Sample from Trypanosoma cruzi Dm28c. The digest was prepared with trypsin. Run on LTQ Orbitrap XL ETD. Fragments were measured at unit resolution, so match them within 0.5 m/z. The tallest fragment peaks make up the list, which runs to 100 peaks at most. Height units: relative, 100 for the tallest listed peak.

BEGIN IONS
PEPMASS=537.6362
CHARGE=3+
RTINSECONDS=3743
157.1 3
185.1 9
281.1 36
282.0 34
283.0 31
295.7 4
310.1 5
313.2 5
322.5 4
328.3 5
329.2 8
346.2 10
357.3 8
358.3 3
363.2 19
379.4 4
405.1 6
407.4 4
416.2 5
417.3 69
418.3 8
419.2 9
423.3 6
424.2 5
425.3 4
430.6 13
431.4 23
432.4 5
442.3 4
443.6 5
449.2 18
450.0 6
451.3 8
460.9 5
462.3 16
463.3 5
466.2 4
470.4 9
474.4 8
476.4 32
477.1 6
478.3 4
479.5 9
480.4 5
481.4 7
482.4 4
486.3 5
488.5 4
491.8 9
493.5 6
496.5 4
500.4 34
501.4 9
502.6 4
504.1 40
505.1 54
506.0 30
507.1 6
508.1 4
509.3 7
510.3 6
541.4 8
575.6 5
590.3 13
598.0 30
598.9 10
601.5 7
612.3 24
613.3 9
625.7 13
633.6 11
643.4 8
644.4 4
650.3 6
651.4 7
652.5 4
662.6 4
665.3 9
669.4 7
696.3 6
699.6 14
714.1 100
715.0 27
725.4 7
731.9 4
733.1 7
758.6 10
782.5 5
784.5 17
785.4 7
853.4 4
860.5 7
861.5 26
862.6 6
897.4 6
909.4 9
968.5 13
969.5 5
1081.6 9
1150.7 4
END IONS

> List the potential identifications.
ALPQAMLGADILAQAK (0.99)

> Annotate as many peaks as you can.
mz,ion
714.1,y14^2
417.3,y4
500.4,y10^2
598.0,b12^2
612.3,b6
968.5,b10
633.6,b13^2
346.2,y3
758.6,y7
1081.6,b11
185.1,b2
665.3,y13^2
613.3,b6 isotope
541.4,b11^2
643.4,y6
418.3,y4 isotope
601.5,y12^2
481.4,b5
725.4,b7
782.5,b8
969.5,b10 isotope
853.4,b9
644.4,y6 isotope
157.1,a2

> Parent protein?
RNA helicase (TCDM_04204, V5B1V6), residues 67 to 82.

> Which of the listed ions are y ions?
y3, y4, y6, y7, y10, y12, y13 and y14.

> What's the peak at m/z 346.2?
m/z 346.2 is assigned as y3, that is, the last 3 residues (QAK), charge 1+.